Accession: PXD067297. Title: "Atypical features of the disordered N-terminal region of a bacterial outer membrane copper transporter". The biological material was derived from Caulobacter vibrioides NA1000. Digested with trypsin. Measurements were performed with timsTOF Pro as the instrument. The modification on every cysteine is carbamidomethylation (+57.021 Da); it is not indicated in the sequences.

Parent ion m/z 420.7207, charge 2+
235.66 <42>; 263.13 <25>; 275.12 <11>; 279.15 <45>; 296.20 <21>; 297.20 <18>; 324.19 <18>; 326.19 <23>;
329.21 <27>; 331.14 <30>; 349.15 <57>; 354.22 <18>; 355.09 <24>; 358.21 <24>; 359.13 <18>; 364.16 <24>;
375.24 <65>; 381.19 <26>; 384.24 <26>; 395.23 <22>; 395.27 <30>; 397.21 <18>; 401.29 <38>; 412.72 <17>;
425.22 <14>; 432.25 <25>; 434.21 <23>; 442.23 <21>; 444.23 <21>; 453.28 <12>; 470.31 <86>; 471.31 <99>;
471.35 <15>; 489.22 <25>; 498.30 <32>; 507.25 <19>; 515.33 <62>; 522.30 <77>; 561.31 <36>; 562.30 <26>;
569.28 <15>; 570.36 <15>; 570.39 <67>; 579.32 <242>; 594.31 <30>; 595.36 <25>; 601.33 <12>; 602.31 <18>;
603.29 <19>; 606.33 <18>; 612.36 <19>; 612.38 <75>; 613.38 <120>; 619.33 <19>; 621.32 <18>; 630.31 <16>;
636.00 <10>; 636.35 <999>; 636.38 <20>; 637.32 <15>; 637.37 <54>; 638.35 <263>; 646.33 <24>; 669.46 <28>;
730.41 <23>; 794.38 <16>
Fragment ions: 375.24 (y3); 522.30 (y4); 579.32 (y5); 636.35 (y6); 358.21 (y3-NH3); 561.31 (y5-H2O); 562.30 (y5-NH3); 619.33 (y6-NH3); 349.15 (internal GGFS)
Leading candidate: GFGGFSIR
Conf.: confident, 99%
Mods: none
Elemental formula: C39H57N11O10
Matched intensity: 45%
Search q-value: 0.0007
Protein's organism: Caulobacter vibrioides
Observed mass: 839.427 Da
Order not shown by the fragments: G1-F2, S6-R8